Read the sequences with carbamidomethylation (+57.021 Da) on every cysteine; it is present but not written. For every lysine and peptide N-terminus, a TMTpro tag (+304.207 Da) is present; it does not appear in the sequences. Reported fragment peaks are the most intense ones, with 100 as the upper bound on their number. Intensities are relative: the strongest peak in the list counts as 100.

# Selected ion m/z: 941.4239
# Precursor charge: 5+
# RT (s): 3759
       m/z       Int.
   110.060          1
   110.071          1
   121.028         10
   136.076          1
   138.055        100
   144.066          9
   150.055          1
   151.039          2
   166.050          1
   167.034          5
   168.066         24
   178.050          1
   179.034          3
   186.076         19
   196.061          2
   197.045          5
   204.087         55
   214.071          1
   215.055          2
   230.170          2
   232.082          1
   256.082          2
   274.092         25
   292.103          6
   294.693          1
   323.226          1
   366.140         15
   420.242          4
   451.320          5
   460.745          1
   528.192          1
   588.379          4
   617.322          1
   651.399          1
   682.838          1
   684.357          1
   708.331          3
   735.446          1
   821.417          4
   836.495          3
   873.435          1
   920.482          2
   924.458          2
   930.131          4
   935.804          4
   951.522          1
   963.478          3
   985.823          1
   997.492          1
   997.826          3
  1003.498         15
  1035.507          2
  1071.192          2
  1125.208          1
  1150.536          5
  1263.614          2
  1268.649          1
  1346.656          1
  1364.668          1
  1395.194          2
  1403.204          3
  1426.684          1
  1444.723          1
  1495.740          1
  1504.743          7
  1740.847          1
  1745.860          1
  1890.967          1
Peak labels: {"HexNAc fragment": 138.055, "HexNAc": 204.087, "NeuAc-H2O": 274.092, "HexNAc-2H2O": 168.066, "HexNAc-H2O": 186.076, "Y1^3+": 1003.498, "HexHexNAc": 366.140, "HexNAc fragment": 144.066, "Y1^2+": 1504.743, "NeuAc": 292.103, "y1": 451.320, "b7": 1150.536, "y2": 588.379, "Y0^3+": 935.804, "b1": 420.242, "b4": 821.417, "b3": 708.331, "Y0^2+": 1403.204, "y4": 836.495, "b6": 1035.507, "b5": 920.482, "b8": 1263.614, "Y2^3+": 1071.192, "Hex2HexNAc": 528.192, "b12": 1740.847, "y2^2+": 294.693, "b9-18": 1346.656, "b9": 1364.668, "Y3^3+": 1125.208, "Imm-Y": 136.076, "Imm-H": 110.071, "y5": 951.522, "y3": 735.446}
Hits:
#1 DQCIVDDITYNVNDTFHK with an N-glycan of about 1898 Da, composition not settled (confidence 90%)
Precursor neutral mass: 4702.083 Da

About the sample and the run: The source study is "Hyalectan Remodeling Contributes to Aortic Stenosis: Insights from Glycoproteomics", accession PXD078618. The sample was obtained from Homo sapiens. Experimental condition: material: aortic valve leaflet; extract: guanidine HCl extract, glycopeptide enriched (HILIC-Z); multiplexed groups: control valve, noncalcified and calcified regions of diseased valve, pooled reference. The peptides come from proteins digested with trypsin. Spectra were recorded on Orbitrap Ascend using HCD fragmentation.